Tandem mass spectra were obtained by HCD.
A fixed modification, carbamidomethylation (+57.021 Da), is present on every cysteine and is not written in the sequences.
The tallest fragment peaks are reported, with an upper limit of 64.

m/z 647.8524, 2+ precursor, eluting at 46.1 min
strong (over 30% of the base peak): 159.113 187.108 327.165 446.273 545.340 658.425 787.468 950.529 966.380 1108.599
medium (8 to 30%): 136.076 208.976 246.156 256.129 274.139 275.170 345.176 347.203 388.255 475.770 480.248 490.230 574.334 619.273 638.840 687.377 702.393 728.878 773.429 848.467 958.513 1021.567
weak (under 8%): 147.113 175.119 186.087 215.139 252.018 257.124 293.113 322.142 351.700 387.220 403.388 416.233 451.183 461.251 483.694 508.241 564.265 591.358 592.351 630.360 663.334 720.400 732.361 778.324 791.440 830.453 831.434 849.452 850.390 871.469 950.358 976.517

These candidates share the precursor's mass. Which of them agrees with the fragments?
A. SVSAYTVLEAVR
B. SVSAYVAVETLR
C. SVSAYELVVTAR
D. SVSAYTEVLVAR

SVSAYELVVTAR, candidate C.

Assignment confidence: very high
Annotated peaks: [(175.119, "y1 +R"), (246.156, "y2 +A"), (347.203, "y3 +T"), (446.273, "y4 +V"), (545.340, "y5 +V"), (658.425, "y6 +L"), (787.468, "y7 +E"), (950.529, "y8 +Y"), (475.770, "y8++"), (1021.567, "y9 +A"), (1108.599, "y10 +S"), (187.108, "b2 +SV"), (274.139, "b3 +S"), (345.176, "b4 +A"), (508.241, "b5 +Y"), (256.129, "b3-H2O"), (327.165, "b4-H2O"), (490.230, "b5-H2O"), (619.273, "b6-H2O"), (732.361, "b7-H2O"), (159.113, "a2"), (480.248, "a5"), (293.113, "internal YE"), (322.142, "internal SAY"), (451.183, "internal SAYE"), (136.076, "immonium Y")]